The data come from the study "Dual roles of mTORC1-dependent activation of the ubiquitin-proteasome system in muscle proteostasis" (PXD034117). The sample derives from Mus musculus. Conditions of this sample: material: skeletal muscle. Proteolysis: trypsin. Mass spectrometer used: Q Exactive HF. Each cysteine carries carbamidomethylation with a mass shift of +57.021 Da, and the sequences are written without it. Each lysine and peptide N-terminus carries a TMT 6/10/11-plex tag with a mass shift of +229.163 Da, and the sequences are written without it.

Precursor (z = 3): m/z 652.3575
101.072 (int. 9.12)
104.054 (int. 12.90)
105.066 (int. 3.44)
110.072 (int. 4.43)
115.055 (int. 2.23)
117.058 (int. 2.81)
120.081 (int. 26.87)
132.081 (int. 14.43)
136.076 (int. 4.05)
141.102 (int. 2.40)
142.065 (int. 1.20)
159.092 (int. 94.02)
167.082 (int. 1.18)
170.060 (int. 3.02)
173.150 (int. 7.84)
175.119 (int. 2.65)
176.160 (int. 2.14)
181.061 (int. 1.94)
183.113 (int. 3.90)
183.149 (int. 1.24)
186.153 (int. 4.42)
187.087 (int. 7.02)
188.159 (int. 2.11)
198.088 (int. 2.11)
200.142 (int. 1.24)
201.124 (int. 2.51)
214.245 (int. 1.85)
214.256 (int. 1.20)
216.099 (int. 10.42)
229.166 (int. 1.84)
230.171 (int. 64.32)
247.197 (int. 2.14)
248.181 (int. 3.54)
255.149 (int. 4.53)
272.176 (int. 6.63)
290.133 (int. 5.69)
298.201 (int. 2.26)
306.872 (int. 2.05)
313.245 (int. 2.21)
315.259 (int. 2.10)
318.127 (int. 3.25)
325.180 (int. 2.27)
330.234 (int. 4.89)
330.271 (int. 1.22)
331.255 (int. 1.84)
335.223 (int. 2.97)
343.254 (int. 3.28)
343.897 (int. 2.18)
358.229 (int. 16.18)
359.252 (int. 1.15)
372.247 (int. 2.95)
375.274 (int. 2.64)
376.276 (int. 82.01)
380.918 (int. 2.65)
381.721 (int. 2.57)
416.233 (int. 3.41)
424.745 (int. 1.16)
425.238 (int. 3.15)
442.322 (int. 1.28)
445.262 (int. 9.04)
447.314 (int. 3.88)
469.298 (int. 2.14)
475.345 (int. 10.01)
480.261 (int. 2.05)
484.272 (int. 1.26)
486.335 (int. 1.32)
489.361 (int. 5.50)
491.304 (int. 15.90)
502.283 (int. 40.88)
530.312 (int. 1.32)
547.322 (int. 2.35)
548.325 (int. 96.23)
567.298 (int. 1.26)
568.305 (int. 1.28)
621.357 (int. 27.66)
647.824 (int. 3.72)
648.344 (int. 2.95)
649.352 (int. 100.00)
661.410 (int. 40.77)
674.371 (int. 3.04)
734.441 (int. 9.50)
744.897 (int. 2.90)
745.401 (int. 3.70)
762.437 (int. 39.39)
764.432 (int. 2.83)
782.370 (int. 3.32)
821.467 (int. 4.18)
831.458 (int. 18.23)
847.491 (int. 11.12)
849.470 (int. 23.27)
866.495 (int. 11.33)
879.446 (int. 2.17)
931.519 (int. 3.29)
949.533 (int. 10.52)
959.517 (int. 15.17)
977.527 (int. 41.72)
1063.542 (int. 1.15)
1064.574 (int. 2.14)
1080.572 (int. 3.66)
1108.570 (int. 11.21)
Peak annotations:
376.276 → y1
491.304 → y2
548.325 → y3
661.410 → y4
847.491 → y5
358.229 → b1
445.262 → b2
502.283 → b3
649.352 → b4
762.437 → b5
849.470 → b6
977.527 → b7
1108.570 → b8
359.252 → y1-NH3
530.312 → y3-H2O
484.272 → b3-H2O
831.458 → b6-H2O
959.517 → b7-H2O
330.234 → a1
621.357 → a4
734.441 → a5
949.533 → a7
1080.572 → a8
183.113 → LS-H2O internal
198.088 → SQ-H2O internal
201.124 → LS internal
216.099 → SQ internal
290.133 → MW-CO internal
318.127 → MW internal
101.072 → immonium Q
104.054 → immonium M
120.081 → immonium F
159.092 → immonium W
230.171 → whole tag
Proposed sequence: QSGFLSQMWIGDK (firm)
Elemental formula: C83[13C]8H141N19[15N]2O24S
Calculated monoisotopic mass: 1954.0388 Da
Precursor error: +6.1 ppm
Matched intensity: 80%
Backbone bonds with an ion: 12 of 12
Protein match: Beta-galactosidase (lacZ, P00722)
Position in protein: 762-774
Neutral mass: 1954.051 Da